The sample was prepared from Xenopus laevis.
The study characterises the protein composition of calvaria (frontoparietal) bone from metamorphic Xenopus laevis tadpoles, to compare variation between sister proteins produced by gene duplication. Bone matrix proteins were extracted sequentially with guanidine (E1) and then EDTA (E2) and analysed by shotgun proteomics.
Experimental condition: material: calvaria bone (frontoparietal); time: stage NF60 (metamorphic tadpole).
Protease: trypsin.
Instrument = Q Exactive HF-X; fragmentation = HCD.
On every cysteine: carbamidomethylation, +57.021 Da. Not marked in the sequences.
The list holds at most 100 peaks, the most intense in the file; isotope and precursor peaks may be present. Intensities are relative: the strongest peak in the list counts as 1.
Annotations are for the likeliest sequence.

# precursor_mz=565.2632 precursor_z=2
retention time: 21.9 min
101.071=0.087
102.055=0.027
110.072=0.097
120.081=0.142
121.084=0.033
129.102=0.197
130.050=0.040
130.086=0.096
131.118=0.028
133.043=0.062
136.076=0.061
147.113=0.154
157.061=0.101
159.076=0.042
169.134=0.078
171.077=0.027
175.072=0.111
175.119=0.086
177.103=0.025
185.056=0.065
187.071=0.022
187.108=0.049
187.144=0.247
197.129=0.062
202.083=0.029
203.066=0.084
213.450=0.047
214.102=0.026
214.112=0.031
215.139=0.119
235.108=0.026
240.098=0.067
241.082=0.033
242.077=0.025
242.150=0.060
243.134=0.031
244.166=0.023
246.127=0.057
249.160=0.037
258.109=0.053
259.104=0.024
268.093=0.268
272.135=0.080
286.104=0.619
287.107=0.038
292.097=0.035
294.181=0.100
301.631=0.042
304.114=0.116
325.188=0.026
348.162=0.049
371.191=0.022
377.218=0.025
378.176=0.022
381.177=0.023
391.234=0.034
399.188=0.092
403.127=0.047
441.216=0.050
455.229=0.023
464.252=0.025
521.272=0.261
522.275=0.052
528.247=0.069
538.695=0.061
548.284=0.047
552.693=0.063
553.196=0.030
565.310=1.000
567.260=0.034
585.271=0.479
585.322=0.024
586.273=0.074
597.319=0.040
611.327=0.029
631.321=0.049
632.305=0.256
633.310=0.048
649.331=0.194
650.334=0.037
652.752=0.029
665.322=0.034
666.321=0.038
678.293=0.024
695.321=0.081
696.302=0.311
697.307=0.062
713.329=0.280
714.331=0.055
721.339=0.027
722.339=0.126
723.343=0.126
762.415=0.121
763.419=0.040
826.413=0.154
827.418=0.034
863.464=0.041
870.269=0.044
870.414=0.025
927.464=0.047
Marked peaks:
101.071 → immonium Q
120.081 → immonium F
121.084 → immonium F+i
129.102 → y1-H2O
130.086 → y1-NH3
147.113 → y1
175.072 → a2
185.056 → b2-H2O
187.144 → TL-CO internal
197.129 → TL-H2O internal
203.066 → b2
215.139 → TL internal
242.150 → LQ internal
286.104 → b3-H2O
287.107 → b3-H2O+i
292.097 → GSM[+15.9949] internal
294.181 → y2
304.114 → b3
348.162 → y6-H2O(2+)
377.218 → y3-CH4SO
399.188 → b4-H2O
441.216 → y3
455.229 → y8-H2O(2+)
464.252 → y4-CH4SO
521.272 → y5-CH4SO
522.275 → y5-CH4SO+i
528.247 → y4
567.260 → y5-H2O
585.271 → y5
586.273 → y5+i
649.331 → y6-CH4SO
650.334 → y6-CH4SO+i
695.321 → y6-H2O
696.302 → y6-NH3
697.307 → y6-NH3+i
713.329 → y6
714.331 → y6+i
762.415 → y7-CH4SO
763.419 → y7-CH4SO+i
826.413 → y7
827.418 → y7+i
863.464 → y8-CH4SO
927.464 → y8
Suggested sequence: DSTLQGSM[+15.9949]FK
How sure: very high
Other contenders: none
Modifications: oxidation on M8 | Error: -0.2 ppm | Intensity explained: 56% | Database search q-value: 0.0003 | Neutral mass: 1128.512 Da | Order not fixed by the main ion series: D1-S2